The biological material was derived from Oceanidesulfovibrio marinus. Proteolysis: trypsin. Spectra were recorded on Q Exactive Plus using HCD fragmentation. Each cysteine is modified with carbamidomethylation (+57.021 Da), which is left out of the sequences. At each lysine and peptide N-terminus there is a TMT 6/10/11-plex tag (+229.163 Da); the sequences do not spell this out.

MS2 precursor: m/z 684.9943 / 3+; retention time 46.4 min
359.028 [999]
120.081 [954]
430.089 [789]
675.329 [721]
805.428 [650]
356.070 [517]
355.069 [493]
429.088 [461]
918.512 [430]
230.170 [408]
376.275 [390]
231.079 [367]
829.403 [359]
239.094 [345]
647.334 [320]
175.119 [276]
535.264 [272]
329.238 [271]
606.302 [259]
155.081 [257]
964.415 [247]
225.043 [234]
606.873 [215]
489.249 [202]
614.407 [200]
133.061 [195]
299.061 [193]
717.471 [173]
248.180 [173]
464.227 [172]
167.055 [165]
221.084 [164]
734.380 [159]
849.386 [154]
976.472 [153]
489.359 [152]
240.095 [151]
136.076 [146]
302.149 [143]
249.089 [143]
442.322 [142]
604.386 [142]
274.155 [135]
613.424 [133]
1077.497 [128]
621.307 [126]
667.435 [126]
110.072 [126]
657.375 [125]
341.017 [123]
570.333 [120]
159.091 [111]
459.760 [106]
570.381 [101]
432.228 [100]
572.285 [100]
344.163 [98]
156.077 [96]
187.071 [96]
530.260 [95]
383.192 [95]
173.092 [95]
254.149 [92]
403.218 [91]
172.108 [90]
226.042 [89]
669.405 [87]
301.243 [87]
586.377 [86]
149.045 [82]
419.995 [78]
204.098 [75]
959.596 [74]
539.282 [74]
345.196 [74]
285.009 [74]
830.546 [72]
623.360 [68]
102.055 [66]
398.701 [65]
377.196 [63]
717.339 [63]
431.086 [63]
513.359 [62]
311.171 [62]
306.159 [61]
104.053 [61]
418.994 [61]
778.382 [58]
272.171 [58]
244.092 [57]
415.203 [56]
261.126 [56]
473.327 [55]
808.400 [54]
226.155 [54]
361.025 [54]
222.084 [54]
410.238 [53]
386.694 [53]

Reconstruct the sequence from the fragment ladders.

The precursor at m/z 684.9943, charge 3+, has a neutral mass of 2051.961 Da.

Stepping through the y ions from the C-terminus, beginning from water plus a proton (19.018):
y1 175.119: +156.101 = R
y2 306.159: +131.040 = M
y3 377.196: +71.037 = A
y4 464.227: +87.031 = S
y5 535.264: +71.037 = A
y6 606.302: +71.038 = A
y8 849.386: +243.084 = possibly D + Q, or E + N, or G + W (order not shown)
y9 964.415: +115.029 = D
y10 1077.497: +113.082 = L/I
MH+ exceeds the last y ion by 975.47, corresponding to a gap that this step does not resolve

b-ion series, N-terminus onward, starting at 1.007 (a proton):
b2 432.228: +431.221 = possibly A + M, or D + S, after taking off the terminal +229.16 (order not shown)
b3 489.249: +57.021 = G
b4 675.329: +186.080 = W
b6 829.403: +154.074 = possibly G + P (order not shown)
b7 976.472: +147.069 = F

The steps fix [431.221 Da]GW[154.074 Da]FLD[243.084 Da]AASAMR, where a mass stands for residues that they leave open. Any L could be I.

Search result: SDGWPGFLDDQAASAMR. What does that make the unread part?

431.221 = (tmt)-SD (calculated 431.222)
154.074 = PG (calculated 154.074)
243.084 = DQ (calculated 243.086)
Total: 2051.957 Da calculated, 2051.961 Da from the precursor.

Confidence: high, 99%
Identified fragments: 120.081 [Imm-F], 675.329 [b4], 230.170 [whole tag], 829.403 [b6], 647.334 [a4], 175.119 [y1], 535.264 [y5], 606.302 [y6], 964.415 [y9], 489.249 [b3], 464.227 [y4], 849.386 [y8], 976.472 [b7], 302.149 [int PGF], 1077.497 [y10], 159.091 [Imm-W], 432.228 [b2], 530.260 [int PGFLD], 377.196 [y3], 717.339 [y7-NH3], 306.159 [y2], 104.053 [Imm-M]